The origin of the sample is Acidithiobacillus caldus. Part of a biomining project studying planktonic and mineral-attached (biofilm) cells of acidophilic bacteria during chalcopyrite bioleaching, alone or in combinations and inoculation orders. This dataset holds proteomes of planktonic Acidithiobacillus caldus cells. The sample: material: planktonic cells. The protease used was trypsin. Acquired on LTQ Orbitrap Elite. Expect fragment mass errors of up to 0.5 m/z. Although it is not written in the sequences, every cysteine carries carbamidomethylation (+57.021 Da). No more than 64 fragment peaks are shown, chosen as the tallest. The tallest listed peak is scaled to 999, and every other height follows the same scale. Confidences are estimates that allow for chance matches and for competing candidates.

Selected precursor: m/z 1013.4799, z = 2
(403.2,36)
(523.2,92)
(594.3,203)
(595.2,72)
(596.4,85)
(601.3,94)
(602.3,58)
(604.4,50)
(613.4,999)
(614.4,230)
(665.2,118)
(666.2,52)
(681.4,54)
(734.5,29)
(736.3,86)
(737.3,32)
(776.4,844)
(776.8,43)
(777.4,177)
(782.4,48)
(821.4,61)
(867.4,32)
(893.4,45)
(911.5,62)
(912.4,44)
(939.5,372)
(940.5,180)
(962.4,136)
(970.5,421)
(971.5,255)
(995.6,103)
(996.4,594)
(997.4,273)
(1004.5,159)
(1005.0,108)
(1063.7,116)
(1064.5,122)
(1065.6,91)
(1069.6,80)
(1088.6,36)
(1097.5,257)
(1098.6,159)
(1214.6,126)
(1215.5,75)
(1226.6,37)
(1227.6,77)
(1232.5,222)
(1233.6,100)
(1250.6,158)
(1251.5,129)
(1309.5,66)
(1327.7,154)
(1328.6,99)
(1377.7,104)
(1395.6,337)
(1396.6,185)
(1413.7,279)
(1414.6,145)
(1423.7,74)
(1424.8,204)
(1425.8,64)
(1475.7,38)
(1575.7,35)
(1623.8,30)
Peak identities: 403.2 = y3 +NNR; 613.4 = y5 +PI; 776.4 = y6 +Y; 939.5 = y7 +Y; 1097.5 = y9 +SA; 1226.6 = y10 +E; 1327.7 = y11 +T; 1575.7 = y13 +TF; 1250.6 = b11; 1413.7 = b12 +Y; 1623.8 = b14 +PI; 596.4 = y5-NH3; 1309.5 = y11-H2O; 681.4 = b6-H2O; 782.4 = b7-H2O; 911.5 = b8-H2O; 1069.6 = b10-H2O; 1232.5 = b11-H2O; 1395.6 = b12-H2O; 1004.5 = p-H2O++; 614.4 = y5 isotope; 940.5 = y7 isotope; 1098.6 = y9 isotope; 1233.6 = b11-H2O isotope; 1251.5 = b11 isotope; 1328.6 = y11 isotope; 1396.6 = b12-H2O isotope; 1414.6 = b12 isotope
Top candidate: SSIYTFTESAYYPINNR
Assignment confidence: high
Mods: none; Molecular formula: C92H132N22O30; Theoretical neutral mass: 2024.9480 Da; Precursor error: -1.3 ppm; Share of listed intensity explained: 56%; Cleavages seen: 8 of 16; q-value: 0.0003; Observed mass: 2024.945 Da